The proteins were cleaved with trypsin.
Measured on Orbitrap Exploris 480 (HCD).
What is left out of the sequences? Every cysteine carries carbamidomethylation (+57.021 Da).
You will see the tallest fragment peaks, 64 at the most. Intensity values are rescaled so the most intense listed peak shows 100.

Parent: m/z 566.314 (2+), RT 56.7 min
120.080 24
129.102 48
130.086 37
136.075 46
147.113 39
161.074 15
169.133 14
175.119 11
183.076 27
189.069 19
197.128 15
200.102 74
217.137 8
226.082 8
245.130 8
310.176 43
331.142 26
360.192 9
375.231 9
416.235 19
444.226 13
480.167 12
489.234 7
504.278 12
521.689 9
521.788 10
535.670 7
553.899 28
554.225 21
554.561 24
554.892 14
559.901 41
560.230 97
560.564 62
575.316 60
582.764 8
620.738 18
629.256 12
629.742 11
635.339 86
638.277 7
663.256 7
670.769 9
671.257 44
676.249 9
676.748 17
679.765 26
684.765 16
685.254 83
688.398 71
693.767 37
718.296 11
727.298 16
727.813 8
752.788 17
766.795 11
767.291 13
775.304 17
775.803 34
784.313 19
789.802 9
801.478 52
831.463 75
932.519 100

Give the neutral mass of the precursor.
1130.613 Da, from (m/z − 1.00728) × 2.

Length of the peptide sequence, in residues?
10 residues in total.

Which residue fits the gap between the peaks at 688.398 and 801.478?
Gap of 113.080 observed, consistent with residue mass 113.084 for leucine or isoleucine (L/I).

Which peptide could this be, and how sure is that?
AQMLLAELSR
Assignment confidence: 0.99

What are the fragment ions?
{"y8": 932.519, "b2": 200.102, "y6": 688.398, "y5": 575.316, "y7": 801.478, "b2-NH3": 183.076, "b3": 331.142, "a4": 416.235, "b4": 444.226, "y4": 504.278, "y1": 175.119, "y9-H2O^2+": 521.788, "y3": 375.231}

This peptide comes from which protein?
Coiled-coil domain-containing protein 88B (CCDC88B, A6NC98), residues 1168 to 1177.